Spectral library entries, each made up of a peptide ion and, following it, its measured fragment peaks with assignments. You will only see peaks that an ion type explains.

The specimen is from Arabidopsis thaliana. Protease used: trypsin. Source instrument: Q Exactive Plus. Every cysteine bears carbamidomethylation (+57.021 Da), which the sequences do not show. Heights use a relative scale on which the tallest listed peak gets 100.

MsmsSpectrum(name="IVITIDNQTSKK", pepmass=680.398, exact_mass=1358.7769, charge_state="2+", msms=[
    (101.071, 9, "imm Q"),
    (129.103, 52, "y1-H2O"),
    (130.086, 15, "y1-NH3"),
    (147.112, 25, "y1"),
    (185.165, 100, "a2"),
    (187.142, 14, "int. IT-CO"),
    (197.127, 6, "int. IT-H2O"),
    (201.122, 22, "int. ID-CO"),
    (213.160, 97, "b2"),
    (215.140, 20, "int. IT"),
    (229.119, 7, "int. ID"),
    (230.078, 8, "int. DN"),
    (326.241, 7, "b3"),
    (409.278, 13, "b4-H2O"),
    (427.294, 9, "b4"),
    (463.284, 6, "y4"),
    (467.253, 6, "y8++"),
    (517.777, 10, "y9++"),
    (574.316, 27, "y10++"),
    (705.389, 17, "y6"),
    (820.413, 35, "y7"),
    (933.504, 27, "y8"),
    (1016.555, 7, "y9-H2O"),
    (1034.533, 60, "y9"),
    (1130.602, 5, "y10-NH3"),
    (1147.636, 49, "y10")
])
How sure: 0.99

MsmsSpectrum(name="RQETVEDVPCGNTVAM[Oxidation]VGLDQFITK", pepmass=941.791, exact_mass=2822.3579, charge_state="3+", msms=[
    (120.079, 12, "imm F"),
    (129.102, 14, "y1-H2O"),
    (130.086, 6, "y1-NH3"),
    (147.111, 13, "y1"),
    (173.126, 4, "int. TV-CO"),
    (201.122, 6, "int. TV"),
    (219.078, 7, "int. AM[Oxidation]"),
    (230.094, 5, "int. PC-CO"),
    (244.091, 4, "int. DQ"),
    (248.160, 22, "y2"),
    (258.090, 10, "int. PC"),
    (315.111, 5, "int. PCG"),
    (361.238, 8, "y3"),
    (429.149, 16, "int. PCGN"),
    (508.305, 8, "y4"),
    (614.320, 10, "b5"),
    (629.266, 6, "int. PCGNTV"),
    (636.372, 10, "y5"),
    (734.834, 4, "b13-H2O++"),
    (735.325, 5, "b13-NH3++"),
    (743.354, 8, "b6"),
    (743.834, 5, "b13++"),
    (751.396, 9, "y6"),
    (858.387, 68, "b7"),
    (864.486, 7, "y7"),
    (921.497, 42, "y8"),
    (925.462, 4, "y17-NH3++"),
    (933.955, 5, "y17++"),
    (939.452, 4, "b8-H2O"),
    (957.462, 100, "b8"),
    (1020.563, 16, "y9"),
    (1167.615, 12, "y10"),
    (1214.546, 8, "b10"),
    (1238.635, 27, "y11"),
    (1271.562, 5, "b11"),
    (1337.703, 7, "y12"),
    (1385.596, 6, "b12"),
    (1585.719, 5, "b14")
])
How sure: 0.99

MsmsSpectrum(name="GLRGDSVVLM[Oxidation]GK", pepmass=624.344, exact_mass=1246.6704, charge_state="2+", msms=[
    (129.102, 51, "y1-H2O"),
    (130.086, 17, "y1-NH3"),
    (143.118, 6, "a2"),
    (147.112, 34, "y1"),
    (171.112, 3, "b2"),
    (186.124, 13, "y2-H2O"),
    (187.108, 4, "y2-NH3"),
    (204.134, 57, "y2"),
    (261.126, 3, "int. LM[Oxidation]"),
    (287.169, 27, "y3-CH4SO"),
    (327.208, 5, "b3"),
    (351.165, 29, "y3"),
    (392.721, 4, "b8++"),
    (400.254, 15, "y4-CH4SO"),
    (464.249, 14, "y4"),
    (499.267, 12, "b5"),
    (563.325, 4, "y5"),
    (587.325, 3, "y11-NH3++"),
    (592.338, 100, "precursor-CH4SO++"),
    (615.332, 3, "precursor-H2O++"),
    (615.839, 3, "precursor-NH3++"),
    (657.360, 5, "a7"),
    (685.366, 21, "b7"),
    (784.432, 52, "b8"),
    (869.516, 14, "a9"),
    (897.511, 39, "b9"),
    (980.552, 11, "b10-CH4SO"),
    (1037.566, 5, "b11-CH4SO"),
    (1044.543, 11, "b10"),
    (1101.568, 4, "b11")
])
How sure: 0.99